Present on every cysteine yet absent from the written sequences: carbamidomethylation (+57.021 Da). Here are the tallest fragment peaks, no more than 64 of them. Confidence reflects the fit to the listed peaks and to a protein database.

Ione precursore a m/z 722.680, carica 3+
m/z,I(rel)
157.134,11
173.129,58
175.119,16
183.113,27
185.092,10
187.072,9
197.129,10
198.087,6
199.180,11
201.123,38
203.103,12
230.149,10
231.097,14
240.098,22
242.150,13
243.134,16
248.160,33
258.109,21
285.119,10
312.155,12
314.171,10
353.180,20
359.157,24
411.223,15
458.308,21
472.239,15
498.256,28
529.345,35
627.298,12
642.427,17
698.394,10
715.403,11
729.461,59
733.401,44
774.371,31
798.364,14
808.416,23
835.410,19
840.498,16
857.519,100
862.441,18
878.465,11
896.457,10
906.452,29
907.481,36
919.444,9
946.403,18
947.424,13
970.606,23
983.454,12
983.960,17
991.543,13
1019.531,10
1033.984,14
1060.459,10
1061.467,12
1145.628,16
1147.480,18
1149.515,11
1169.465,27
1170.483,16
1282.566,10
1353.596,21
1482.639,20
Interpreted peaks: {"173.129": "a2", "183.113": "b2-H2O", "201.123": "b2", "230.149": "y2-H2O", "248.160": "y2", "312.155": "b3-H2O", "359.157": "TEQ internal", "411.223": "y3", "472.239": "TEQL internal", "498.256": "y4", "627.298": "y5", "774.371": "y6", "798.364": "y14++", "835.410": "b7", "906.452": "b8", "946.403": "y8", "983.454": "y17++", "983.960": "y17++ iso1", "991.543": "a9", "1019.531": "b9", "1033.984": "y18++", "1060.459": "y9", "1061.467": "y9 iso1", "1147.480": "y10", "1482.639": "y13"}
Best candidate: VTEQLIEAISNGDFESYTK with a sodium ion in place of a proton (+21.982 Da) (unlocalised)
Conf.: fairly high, 90%
Source protein: Calcium/calmodulin-dependent protein kinase type II subunit alpha (Camk2a, P11798)
Protein positions: 353-371
Organism: Mus musculus
Observed mass: 2165.018 Da

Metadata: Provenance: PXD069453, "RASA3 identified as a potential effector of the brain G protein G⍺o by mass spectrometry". Biological source: Mus musculus. Sample details: material: whole brain lysate immunoprecipitate; treatment: anti-Gαo IP, GTPγS; dose: 100 µM nucleotide; extract: gel plug in-gel tryptic digest. Cleavage enzyme: trypsin. MS instrument: Q Exactive Plus | fragmentation: HCD.